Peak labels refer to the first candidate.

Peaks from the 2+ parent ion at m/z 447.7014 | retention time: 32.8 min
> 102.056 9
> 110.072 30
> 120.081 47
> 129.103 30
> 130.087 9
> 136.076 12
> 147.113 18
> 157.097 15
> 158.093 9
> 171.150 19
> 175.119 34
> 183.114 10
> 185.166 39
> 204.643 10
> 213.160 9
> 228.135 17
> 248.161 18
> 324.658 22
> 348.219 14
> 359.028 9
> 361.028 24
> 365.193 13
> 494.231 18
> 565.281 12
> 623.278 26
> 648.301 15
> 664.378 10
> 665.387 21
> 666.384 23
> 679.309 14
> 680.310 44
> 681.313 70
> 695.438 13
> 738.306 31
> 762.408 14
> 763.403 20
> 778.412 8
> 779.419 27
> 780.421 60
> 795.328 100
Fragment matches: 102.056: immonium E, 129.103: a2, 157.097: b2, 158.093: y1-NH3, 175.119: y1, 365.193: y2, 494.231: y3, 623.278: y4, 738.306: y5, 795.328: y6
Call: VGDEEW[+3.9949]R, 90%
Modifications: oxidation to kynurenine on W6 | Elemental formula: C37H55N11O15 | Precursor mass error: +0.4 ppm | Cleavages seen: 6 of 6 | Taxon: Homo sapiens | Residues the ladder does not order: none

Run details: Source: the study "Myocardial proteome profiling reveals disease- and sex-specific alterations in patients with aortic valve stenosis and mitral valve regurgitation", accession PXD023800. The sample under study is from Homo sapiens. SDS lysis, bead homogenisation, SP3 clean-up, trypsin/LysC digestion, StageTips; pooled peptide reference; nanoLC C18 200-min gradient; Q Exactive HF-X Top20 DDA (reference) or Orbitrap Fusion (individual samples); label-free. The proteins had been digested by trypsin. The fragments were produced by HCD.